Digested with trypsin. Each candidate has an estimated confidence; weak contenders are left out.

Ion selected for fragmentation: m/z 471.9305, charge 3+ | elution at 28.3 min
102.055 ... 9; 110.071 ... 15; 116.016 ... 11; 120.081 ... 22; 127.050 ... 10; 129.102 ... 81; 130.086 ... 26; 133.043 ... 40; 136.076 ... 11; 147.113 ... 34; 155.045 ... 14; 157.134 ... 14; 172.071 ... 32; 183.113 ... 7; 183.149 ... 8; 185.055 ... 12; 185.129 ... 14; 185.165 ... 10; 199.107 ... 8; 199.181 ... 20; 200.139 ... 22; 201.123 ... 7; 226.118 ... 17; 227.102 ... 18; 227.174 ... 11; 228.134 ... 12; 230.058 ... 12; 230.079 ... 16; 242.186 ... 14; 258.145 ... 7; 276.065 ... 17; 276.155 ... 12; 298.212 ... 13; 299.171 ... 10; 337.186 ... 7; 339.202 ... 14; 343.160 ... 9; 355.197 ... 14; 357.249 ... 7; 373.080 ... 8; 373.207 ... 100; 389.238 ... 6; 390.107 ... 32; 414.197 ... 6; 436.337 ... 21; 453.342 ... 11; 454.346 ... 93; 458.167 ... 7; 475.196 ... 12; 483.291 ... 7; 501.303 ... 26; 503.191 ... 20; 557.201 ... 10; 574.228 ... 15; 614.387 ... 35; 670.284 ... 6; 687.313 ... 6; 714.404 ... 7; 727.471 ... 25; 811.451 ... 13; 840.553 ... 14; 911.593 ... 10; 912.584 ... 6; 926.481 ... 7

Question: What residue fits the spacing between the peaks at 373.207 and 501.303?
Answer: Observed difference: 128.096. Matching residue: lysine (K). Residue mass: 128.095.

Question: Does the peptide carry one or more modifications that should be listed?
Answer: Yes, the peptide carries carbamidomethylation on C1.

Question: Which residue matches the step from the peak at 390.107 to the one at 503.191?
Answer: The observed gap, 113.084, agrees with the residue mass of leucine or isoleucine (L/I), 113.084.

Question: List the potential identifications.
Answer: C(cam)DNIALIIKPEK, 0.99

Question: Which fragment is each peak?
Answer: 147.113 -> y1, 276.155 -> y2, 373.207 -> y3, 501.303 -> y4, 614.387 -> y5, 727.471 -> y6, 840.553 -> y7, 911.593 -> y8, 276.065 -> b2, 390.107 -> b3, 503.191 -> b4, 574.228 -> b5, 687.313 -> b6, 129.102 -> y1-18, 130.086 -> y1-17, 258.145 -> y2-18, 355.197 -> y3-18, 483.291 -> y4-18, 373.080 -> b3-17, 557.201 -> b5-17, 670.284 -> b6-17, 133.043 -> a1, 475.196 -> a4, 157.134 -> int(IA-28), 185.129 -> int(IA), 199.107 -> int(PE-28), 199.181 -> int(LI-28), 200.139 -> int(NI-28), 227.102 -> int(PE), 227.174 -> int(LI), 228.134 -> int(NI), 230.079 -> int(DN), 242.186 -> int(IK), 298.212 -> int(IAL), 299.171 -> int(NIA), 343.160 -> int(DNI), 414.197 -> int(DNIA), 102.055 -> imm E